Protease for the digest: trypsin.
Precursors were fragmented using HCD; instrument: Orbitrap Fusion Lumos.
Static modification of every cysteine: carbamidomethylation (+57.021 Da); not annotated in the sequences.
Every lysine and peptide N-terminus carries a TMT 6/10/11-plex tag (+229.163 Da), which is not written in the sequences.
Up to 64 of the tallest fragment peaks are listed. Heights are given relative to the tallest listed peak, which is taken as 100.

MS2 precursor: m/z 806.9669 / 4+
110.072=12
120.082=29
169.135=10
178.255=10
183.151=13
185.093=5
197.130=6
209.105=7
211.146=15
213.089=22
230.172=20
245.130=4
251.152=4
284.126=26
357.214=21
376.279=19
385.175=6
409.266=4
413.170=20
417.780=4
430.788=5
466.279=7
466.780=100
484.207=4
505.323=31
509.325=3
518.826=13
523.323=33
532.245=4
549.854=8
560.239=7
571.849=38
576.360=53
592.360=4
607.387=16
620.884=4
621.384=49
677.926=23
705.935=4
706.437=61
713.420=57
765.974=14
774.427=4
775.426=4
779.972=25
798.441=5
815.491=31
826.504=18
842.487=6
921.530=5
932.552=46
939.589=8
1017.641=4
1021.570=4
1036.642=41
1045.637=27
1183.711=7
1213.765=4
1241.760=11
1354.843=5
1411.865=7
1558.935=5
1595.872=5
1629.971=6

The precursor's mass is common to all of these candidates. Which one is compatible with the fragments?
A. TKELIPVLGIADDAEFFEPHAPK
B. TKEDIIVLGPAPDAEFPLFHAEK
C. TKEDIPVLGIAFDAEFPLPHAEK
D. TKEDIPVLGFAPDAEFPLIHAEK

Pick D, TKEDIPVLGFAPDAEFPLIHAEK.

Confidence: almost certain, 99%
Assigned peaks: 466.780 is b4^2; 706.437 is b9^2; 713.420 is y4; 576.360 is y3; 621.384 is b7^2; 932.552 is b4; 1036.642 is y7; 571.849 is b6^2; 523.323 is b5^2; 815.491 is b11^2; 505.323 is y2; 120.082 is immonium F; 1045.637 is b5; 284.126 is internal-APD; 779.972 is b10^2; 677.926 is b8^2; 213.089 is internal-PD; 357.214 is y4^2; 230.172 is intact tag; 413.170 is internal-PDAE; 376.279 is y1; 826.504 is y5; 211.146 is internal-IP; 183.151 is internal-IP-CO; 518.826 is y7^2; 110.072 is immonium H; 1241.760 is b7; 169.135 is internal-PV-CO; 939.589 is y6; 560.239 is internal-PDAEF; 209.105 is internal-HA; 1183.711 is y8; 1411.865 is b9; 1629.971 is b11; 197.130 is internal-PV; 185.093 is internal-PD-CO; 1354.843 is b8; 798.441 is y12^2; 1558.935 is b10; 921.530 is b13^2; 1595.872 is y12; 1021.570 is b15^2; 1213.765 is a7; 251.152 is internal-IH; 592.360 is y8^2; 409.266 is b3^2; 1017.641 is a5; 245.130 is internal-FP